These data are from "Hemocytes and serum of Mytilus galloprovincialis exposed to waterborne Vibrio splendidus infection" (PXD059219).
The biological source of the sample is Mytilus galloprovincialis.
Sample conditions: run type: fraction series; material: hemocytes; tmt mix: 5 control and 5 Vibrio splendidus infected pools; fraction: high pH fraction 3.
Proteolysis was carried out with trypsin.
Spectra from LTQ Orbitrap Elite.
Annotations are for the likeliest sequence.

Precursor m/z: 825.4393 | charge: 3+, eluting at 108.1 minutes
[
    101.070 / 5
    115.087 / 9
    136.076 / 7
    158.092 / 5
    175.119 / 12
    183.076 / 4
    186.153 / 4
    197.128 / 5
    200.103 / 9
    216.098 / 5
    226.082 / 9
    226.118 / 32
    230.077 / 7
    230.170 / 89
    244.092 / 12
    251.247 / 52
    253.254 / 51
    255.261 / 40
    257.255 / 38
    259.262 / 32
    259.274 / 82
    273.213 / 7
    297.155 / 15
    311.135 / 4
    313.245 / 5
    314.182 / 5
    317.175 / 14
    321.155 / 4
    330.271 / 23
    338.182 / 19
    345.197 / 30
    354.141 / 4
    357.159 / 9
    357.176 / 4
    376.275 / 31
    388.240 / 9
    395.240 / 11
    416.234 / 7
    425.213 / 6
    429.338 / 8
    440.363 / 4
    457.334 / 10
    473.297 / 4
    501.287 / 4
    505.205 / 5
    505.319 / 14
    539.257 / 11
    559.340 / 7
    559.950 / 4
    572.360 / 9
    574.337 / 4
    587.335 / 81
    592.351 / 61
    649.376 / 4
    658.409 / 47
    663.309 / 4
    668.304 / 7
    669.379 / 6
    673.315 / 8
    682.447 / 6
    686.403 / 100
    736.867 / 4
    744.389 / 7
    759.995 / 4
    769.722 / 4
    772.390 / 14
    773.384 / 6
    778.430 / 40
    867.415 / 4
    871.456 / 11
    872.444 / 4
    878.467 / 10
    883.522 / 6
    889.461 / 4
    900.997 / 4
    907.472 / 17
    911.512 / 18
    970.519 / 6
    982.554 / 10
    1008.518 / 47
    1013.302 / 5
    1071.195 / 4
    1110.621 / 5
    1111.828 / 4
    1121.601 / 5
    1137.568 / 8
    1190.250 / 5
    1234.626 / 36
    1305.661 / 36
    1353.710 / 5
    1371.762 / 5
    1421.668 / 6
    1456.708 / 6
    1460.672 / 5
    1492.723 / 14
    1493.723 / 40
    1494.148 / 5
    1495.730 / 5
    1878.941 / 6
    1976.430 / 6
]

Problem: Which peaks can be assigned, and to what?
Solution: 101.070 imm. Q, 230.077 b2, 230.170 tag ion, 297.155 internal PQA, 357.176 internal NEI, 376.275 y1, 425.213 internal PQAQ, 505.319 y2, 539.257 internal PQAQN, 559.340 a3, 572.360 internal DK[TMT6plex]V, 574.337 y3-H2O, 587.335 b3, 592.351 y3, 658.409 a4, 668.304 internal PQAQNE, 669.379 b4-NH3, 682.447 internal K[TMT6plex]VPQ, 686.403 b4, 773.384 y11-H2O 2+, 778.430 y4, 883.522 a6, 889.461 y5-H2O, 907.472 y5, 911.512 b6, 982.554 b7, 1008.518 y6, 1121.601 y7

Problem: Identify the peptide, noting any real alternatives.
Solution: NDK[TMT6plex]VPQAQNEITEWSEK[TMT6plex], very high, 99%

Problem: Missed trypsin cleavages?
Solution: Missed cleavage count: 1; located after K3.